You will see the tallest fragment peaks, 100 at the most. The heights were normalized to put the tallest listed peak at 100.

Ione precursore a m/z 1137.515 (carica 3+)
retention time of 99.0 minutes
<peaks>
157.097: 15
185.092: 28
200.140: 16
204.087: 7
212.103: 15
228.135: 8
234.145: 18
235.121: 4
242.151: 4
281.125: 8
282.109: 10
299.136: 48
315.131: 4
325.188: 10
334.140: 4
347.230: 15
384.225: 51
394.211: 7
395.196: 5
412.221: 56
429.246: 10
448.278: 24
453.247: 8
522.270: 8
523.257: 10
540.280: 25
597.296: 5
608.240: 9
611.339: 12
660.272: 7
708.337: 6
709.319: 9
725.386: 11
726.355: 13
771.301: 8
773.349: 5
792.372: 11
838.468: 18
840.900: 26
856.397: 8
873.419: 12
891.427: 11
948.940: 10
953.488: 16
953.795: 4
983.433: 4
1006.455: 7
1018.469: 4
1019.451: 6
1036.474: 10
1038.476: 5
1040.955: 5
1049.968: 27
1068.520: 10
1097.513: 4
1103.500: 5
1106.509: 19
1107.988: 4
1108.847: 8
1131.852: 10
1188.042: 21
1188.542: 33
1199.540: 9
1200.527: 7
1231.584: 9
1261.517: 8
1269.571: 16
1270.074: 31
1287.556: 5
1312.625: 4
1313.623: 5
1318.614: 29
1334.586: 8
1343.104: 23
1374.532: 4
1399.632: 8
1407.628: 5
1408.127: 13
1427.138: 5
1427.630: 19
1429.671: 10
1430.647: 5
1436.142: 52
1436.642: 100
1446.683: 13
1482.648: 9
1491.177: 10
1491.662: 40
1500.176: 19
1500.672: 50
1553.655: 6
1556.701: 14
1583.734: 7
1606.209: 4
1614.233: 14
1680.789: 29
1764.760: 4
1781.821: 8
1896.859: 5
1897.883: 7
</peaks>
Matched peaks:
234.145,y2 +SK
347.230,y3 +L
448.278,y4 +T
611.339,y5 +Y
725.386,y6 +N
838.468,y7 +L
953.488,y8 +D
1068.520,y9 +D
1231.584,y10 +Y
1318.614,y11 +S
1446.683,y12 +Q
1583.734,y13 +H
792.372,y13++
1680.789,y14 +P
840.900,y14++
1781.821,y15 +T
891.427,y15++
1896.859,y16 +D
948.940,y16++
1006.455,y17++ +D
1049.968,y18++ +S
1106.509,y19++ +I
1188.042,y20++ +Y
1269.571,y21++ +Y
1343.104,y22++ +F
1407.628,y23++ +E
1436.142,y24++ +G
1500.176,y25++ +Q
1556.701,y26++ +I
185.092,b2 +SP
299.136,b3 +N
412.221,b4 +I
540.280,b5 +Q
597.296,b6 +G
873.419,b8 +EF
1036.474,b9 +Y
1199.540,b10 +Y
1312.625,b11 +I
1429.671,y12-NH3
1040.955,y18-H2O++
1097.513,y19-H2O++
1427.138,y24-H2O++
1427.630,y24-NH3++
1491.177,y25-H2O++
1491.662,y25-NH3++
281.125,b3-H2O
282.109,b3-NH3
394.211,b4-H2O
395.196,b4-NH3
522.270,b5-H2O
523.257,b5-NH3
708.337,b7-H2O
709.319,b7-NH3
856.397,b8-NH3
1018.469,b9-H2O
1019.451,b9-NH3
1334.586,b23-H2O++
157.097,a2
384.225,a4
1131.852,precursor-NH3+++
200.140,internal NI-CO
212.103,internal PN
228.135,internal NI
235.121,internal PH
242.151,internal IQ
315.131,internal QGE
325.188,internal PNI
334.140,internal GEF
453.247,internal PNIQ
1188.542,y20++ iso1
1200.527,b10 iso1
1270.074,y21++ iso1
1313.623,b11 iso1
1408.127,y23++ iso1
1436.642,y24++ iso1
1500.672,y25++ iso1
1897.883,y16 iso1
Call: SPNIQGEFYYISDDTPHQSYDDLNYTLSK (firm)
Modified residues: none; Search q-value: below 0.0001; Neutral mass: 3409.523 Da; Order not fixed by the main ion series: S1-P2, S28-K29

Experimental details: Sample source (organism): Mus musculus. Recorded for this sample: material: placental extracellular vesicles; time: embryonic day 10.5; extract: size exclusion chromatography EVs, gel band. Digestion enzyme: trypsin. Tandem mass spectra were obtained on Orbitrap Fusion.